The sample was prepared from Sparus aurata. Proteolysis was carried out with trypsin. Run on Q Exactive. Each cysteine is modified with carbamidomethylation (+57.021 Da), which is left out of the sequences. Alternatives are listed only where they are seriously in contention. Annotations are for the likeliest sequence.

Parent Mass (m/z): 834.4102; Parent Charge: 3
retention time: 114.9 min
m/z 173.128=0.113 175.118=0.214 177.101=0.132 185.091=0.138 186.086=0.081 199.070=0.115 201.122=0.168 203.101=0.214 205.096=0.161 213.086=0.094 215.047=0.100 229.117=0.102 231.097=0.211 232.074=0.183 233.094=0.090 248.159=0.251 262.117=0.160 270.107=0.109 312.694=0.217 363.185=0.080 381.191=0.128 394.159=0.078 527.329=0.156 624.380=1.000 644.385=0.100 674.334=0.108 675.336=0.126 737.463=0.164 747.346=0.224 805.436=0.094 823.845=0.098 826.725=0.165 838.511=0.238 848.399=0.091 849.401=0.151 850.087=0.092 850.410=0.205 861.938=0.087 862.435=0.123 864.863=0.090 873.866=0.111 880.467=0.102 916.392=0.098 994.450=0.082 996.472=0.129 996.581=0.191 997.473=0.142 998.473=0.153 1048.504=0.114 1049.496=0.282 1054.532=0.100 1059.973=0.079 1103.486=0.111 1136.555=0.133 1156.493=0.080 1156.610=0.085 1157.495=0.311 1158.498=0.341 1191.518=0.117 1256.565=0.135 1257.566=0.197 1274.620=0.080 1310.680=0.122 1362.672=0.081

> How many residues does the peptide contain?
The peptide has 22 residues.

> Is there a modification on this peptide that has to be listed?
Negative.

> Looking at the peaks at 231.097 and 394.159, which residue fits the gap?
Between the peaks lies a gap of 163.062, matching tyrosine (Y), for which the residue mass is 163.063.

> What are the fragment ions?
| m/z | ion |
|---|---|
| 175.118 | y1 +R |
| 527.329 | y5 |
| 624.380 | y6 +P |
| 312.694 | y6 2+ |
| 737.463 | y7 +L |
| 838.511 | y8 +T |
| 996.581 | y10 +GT |
| 1156.610 | y11 +C |
| 1310.680 | y13 +GP |
| 861.938 | y16 2+ +HFQ |
| 1054.532 | y19 2+ +FTH |
| 231.097 | b2 +TE |
| 394.159 | b3 +Y |
| 916.392 | b7 |
| 1191.518 | b9 +FQ |
| 213.086 | b2-H2O |
| 873.866 | b15-H2O 2+ |
| 203.101 | a2 |
| 862.435 | y16 2+ 13C |

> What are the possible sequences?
{"TEYFTHHFQGPCGTTLPPALAR": "90%"}

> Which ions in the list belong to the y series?
y1, y5, y6, y7, y8, y10, y11, y13, y16 and y19.

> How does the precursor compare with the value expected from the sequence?
theoretical_mz=834.4059; error=+5.2 ppm.

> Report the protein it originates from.
NAD-dependent protein deacylase sirtuin-5, mitochondrial (sirt5b, A0AAU7YGC7), residues 288 to 309.

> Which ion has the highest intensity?
m/z 624.380 is assigned as y6, that is, the last 6 residues (PPALAR), charge 1+.